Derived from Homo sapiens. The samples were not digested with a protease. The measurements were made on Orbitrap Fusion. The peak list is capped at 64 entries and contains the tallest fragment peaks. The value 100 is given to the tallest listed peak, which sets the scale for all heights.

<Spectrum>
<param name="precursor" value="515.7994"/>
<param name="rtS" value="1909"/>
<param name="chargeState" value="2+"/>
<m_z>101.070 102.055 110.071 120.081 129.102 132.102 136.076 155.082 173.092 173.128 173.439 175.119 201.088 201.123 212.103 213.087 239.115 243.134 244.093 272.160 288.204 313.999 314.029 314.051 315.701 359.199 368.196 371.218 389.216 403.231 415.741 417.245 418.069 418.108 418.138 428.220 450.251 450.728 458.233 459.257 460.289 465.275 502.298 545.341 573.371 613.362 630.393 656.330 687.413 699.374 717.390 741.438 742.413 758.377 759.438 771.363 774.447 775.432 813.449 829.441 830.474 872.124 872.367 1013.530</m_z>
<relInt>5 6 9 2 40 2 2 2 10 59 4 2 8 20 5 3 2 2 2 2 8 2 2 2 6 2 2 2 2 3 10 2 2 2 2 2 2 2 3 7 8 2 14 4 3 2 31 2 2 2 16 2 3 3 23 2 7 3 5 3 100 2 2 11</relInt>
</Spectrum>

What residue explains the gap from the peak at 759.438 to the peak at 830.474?
The interval measures 71.036 and matches alanine (A), residue mass 71.037.

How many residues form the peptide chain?
9 residues long.

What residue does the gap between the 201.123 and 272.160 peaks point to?
Gap: 71.037 | Match: alanine (A) | Residue mass: 71.037

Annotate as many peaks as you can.
102.055: imm. E | 132.102: y1 | 173.092: internal-AE-CO | 173.128: a2 | 201.088: internal-AE | 201.123: b2 | 272.160: b3 | 288.204: y2 | 315.701: y5++ | 371.218: y6-H2O++ | 403.231: y3 | 415.741: y7++ | 450.251: b8++ | 465.275: y8++ | 502.298: y4 | 613.362: y5-NH3 | 630.393: y5 | 742.413: y6-NH3 | 759.438: y6 | 813.449: y7-NH3 | 830.474: y7

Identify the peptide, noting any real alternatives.
TVAEKVDRL
Conf.: very strong
Alternatives: none
Another precursor seems to contribute: QESNIARTL, charge 2, m/z 516.28; its peaks: 460.289: y4 | 573.371: y5 | 687.413: y6 | 774.447: y7